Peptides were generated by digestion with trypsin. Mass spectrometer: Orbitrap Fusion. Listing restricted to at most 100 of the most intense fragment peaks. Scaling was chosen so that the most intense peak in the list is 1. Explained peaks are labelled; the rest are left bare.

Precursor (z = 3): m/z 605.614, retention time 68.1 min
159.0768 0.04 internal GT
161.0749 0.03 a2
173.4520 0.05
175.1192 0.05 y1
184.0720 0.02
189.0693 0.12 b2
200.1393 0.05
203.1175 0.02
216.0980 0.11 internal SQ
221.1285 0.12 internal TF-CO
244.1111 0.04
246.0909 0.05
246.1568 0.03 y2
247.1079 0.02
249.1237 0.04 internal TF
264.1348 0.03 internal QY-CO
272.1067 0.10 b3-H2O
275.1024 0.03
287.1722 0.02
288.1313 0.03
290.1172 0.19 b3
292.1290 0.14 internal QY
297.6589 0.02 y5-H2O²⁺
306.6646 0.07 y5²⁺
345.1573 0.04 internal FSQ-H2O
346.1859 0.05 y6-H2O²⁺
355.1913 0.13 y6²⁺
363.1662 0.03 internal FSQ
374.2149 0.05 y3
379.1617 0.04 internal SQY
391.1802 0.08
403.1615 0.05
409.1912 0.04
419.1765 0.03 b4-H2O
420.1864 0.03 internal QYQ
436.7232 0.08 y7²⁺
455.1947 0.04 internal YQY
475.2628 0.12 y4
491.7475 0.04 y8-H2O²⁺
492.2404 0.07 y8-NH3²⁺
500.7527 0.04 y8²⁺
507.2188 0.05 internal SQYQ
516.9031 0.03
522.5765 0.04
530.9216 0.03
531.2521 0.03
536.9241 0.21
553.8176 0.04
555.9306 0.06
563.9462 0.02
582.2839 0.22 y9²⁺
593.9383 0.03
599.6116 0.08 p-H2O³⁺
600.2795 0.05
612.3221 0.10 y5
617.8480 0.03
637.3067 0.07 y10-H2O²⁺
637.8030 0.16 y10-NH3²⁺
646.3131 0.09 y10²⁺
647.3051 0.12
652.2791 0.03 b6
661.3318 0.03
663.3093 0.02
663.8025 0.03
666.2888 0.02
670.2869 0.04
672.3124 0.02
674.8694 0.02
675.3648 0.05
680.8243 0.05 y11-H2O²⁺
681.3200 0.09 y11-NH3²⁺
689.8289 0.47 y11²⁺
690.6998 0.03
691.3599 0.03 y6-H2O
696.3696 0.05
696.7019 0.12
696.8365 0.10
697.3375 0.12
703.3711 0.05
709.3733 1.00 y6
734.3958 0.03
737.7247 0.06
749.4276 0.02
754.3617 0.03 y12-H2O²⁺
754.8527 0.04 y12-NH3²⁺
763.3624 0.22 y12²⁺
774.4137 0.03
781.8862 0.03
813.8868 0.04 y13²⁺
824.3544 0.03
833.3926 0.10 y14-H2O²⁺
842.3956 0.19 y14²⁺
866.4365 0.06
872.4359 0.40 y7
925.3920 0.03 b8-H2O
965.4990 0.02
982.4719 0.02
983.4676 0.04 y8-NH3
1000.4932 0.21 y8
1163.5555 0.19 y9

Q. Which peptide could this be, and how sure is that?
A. MGTFSQYQYPHTQAR
Reliability: 99%

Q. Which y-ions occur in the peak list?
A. y1, y2, y3, y4, y5, y6, y7, y8, y9, y10, y11, y12, y13 and y14.

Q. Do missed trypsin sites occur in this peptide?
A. Missed cleavages: none.

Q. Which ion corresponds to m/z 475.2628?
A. m/z 475.2628 is assigned as y4, that is, the last 4 residues (TQAR), charge 1+.